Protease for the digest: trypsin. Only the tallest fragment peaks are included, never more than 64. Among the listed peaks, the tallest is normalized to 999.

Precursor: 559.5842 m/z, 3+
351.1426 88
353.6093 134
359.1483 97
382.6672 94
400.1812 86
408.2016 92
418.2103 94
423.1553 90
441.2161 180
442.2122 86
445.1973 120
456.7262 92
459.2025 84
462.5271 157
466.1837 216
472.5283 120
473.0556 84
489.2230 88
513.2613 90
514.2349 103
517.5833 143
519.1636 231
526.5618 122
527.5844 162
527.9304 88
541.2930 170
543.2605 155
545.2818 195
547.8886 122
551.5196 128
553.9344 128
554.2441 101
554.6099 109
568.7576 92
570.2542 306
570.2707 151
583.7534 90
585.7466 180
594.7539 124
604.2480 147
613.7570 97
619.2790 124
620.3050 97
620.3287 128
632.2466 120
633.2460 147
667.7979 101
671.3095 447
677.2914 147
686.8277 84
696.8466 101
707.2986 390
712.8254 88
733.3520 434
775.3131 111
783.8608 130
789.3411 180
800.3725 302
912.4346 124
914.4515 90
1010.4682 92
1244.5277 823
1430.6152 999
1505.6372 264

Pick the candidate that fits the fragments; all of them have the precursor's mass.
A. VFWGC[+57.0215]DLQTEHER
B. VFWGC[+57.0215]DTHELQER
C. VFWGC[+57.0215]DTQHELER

A, VFWGC[+57.0215]DLQTEHER. b and y ions with a match: 9 for A, 5 for B and 5 for C.

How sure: 99%
Peak annotations:
| m/z | ion |
|---|---|
| 441.2161 | y3+ |
| 570.2707 | y4+ |
| 671.3095 | y5+ |
| 400.1812 | y6++ |
| 456.7262 | y7++ |
| 514.2349 | y8++ |
| 1244.5277 | y10+ |
| 1430.6152 | y11+ |
| 789.3411 | y12++ |
| 526.5618 | y12+++ |
| 1010.4682 | y8-NH3+ |
| 585.7466 | y9-NH3++ |
| 613.7570 | y10-H2O++ |
| 707.2986 | y11-NH3++ |
| 519.1636 | WGC[+57.0215]D internal |